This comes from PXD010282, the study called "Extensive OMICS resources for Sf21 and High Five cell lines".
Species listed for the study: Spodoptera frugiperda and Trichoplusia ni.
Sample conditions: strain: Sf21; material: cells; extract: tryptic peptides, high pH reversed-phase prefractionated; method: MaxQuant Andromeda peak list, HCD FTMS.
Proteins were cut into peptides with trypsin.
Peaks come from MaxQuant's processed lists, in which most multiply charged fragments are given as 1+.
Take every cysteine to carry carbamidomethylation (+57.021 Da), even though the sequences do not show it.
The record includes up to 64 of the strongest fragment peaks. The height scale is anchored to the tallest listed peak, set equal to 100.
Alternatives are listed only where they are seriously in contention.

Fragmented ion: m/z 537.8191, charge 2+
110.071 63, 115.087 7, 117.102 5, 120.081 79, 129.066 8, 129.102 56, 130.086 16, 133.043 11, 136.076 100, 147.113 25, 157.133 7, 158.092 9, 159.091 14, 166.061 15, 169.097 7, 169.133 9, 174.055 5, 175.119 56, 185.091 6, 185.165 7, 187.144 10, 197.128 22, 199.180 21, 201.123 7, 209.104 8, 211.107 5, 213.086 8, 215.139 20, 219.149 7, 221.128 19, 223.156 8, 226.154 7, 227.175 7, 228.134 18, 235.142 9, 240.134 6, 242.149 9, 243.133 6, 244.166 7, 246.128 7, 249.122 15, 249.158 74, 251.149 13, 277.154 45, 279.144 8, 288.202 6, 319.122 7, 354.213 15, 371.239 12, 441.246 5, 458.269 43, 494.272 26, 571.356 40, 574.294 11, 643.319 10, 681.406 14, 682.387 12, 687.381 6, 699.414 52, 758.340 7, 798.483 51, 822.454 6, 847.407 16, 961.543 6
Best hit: LYVQLSPVR (99%)
Modified residues: none; Molecular formula: C50H83N13O13; Calculated mass: 1073.6233 Da; Share of listed intensity explained: 51%; Bonds covered: 7 of 8; Observed mass: 1073.624 Da
Ion assignments: imm(Y) 136.076 | y1-NH3 158.092 | int. PV-CO 169.133 | y1 175.119 | int. SP 185.091 | int. PV 197.128 | int. LS 201.123 | y4-NH3++ 221.128 | int. VQ 228.134 | int. QL 242.149 | a2 249.158 | b2 277.154 | y3-NH3 354.213 | y3 371.239 | y4-NH3 441.246 | y4 458.269 | y5 571.356 | y6-H2O 681.406 | y6-NH3 682.387 | y6 699.414 | y7 798.483 | y8 961.543